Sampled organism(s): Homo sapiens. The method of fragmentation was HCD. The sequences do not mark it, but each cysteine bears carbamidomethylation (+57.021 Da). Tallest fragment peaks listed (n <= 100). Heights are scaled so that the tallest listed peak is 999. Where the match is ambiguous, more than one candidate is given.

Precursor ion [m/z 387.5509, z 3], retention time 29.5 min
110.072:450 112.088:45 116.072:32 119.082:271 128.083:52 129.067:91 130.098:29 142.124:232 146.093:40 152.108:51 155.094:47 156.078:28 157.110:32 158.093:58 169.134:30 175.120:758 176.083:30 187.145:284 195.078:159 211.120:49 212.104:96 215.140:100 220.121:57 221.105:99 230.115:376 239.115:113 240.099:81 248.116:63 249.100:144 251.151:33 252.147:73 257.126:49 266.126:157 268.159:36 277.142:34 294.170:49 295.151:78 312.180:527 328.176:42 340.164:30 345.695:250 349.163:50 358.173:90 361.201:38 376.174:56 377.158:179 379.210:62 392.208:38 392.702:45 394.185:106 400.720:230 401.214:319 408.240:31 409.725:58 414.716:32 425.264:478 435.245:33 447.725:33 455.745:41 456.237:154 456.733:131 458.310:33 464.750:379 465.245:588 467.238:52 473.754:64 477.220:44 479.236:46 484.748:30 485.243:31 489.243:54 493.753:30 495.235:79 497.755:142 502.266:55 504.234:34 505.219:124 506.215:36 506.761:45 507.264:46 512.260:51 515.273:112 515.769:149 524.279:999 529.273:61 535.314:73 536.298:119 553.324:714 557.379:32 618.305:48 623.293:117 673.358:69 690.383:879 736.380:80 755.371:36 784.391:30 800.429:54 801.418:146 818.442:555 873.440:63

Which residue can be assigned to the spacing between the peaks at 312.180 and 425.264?
Between the peaks lies a gap of 113.084, matching leucine or isoleucine (L/I), for which the residue mass is 113.084.

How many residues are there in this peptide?
Number of residues: 9.

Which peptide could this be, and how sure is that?
ITQQHQIHR - 99%

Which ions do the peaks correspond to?
175.120 y1; 312.180 y2; 425.264 y3; 553.324 y4; 690.383 y5; 345.695 y5^2; 818.442 y6; 409.725 y6^2; 473.754 y7^2; 524.279 y8^2; 215.140 b2; 736.380 b6; 157.110 y1-H2O; 158.093 y1-NH3; 294.170 y2-H2O; 295.151 y2-NH3; 408.240 y3-NH3; 535.314 y4-H2O; 536.298 y4-NH3; 673.358 y5-NH3; 801.418 y6-NH3; 401.214 y6-NH3^2; 465.245 y7-NH3^2; 515.273 y8-H2O^2; 515.769 y8-NH3^2; 187.145 a2; 212.104 TQ-H2O internal; 230.115 TQ internal; 251.151 IH internal; 257.126 QQ internal; 266.126 QH internal; 340.164 TQQ-H2O internal; 358.173 TQQ internal; 379.210 HQI internal; 394.185 QQH internal; 495.235 TQQH internal; 110.072 H immonium; 112.088 R-NH3 immonium

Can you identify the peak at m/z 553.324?
It is y4 at m/z 553.324: the last 4 residues (QIHR), charge 1+.

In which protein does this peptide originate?
Nuclear receptor coactivator 5 (NCOA5, Q9HCD5), residues 256 to 264.